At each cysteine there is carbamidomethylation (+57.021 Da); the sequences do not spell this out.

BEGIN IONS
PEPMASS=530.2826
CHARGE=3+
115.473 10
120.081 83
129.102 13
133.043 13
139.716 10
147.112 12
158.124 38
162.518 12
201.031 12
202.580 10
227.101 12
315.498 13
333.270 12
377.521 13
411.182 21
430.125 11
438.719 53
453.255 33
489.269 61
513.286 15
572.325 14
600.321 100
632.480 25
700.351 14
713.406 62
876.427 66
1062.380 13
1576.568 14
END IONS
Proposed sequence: RPAQFLPEMVAAMK
Certainty: fairly confident, 90%
Formula: C71H117N19O18S2; Error: -0.4 ppm; Intensity explained: 59%; Bonds covered: 4 of 13; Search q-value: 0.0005; Protein match: Leucine-rich repeat-containing protein 41 (LRRC41, Q15345); Residues: 686-699; Species: Homo sapiens; Observed mass: 1587.826 Da
Peaks accounted for: 147.112 [y1 +K]; 876.427 [y8]; 438.719 [y8²⁺]; 453.255 [b4]; 600.321 [b5 +F]; 713.406 [b6 +L]; 129.102 [y1-H2O]; 572.325 [a5]; 227.101 [internal-PE]; 120.081 [imm F]

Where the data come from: Organism: Homo sapiens. Enzymatic digestion was performed using trypsin. MS/MS acquired on Q Exactive. Fragment peaks have been charge-reduced to 1+ wherever their charge could be determined.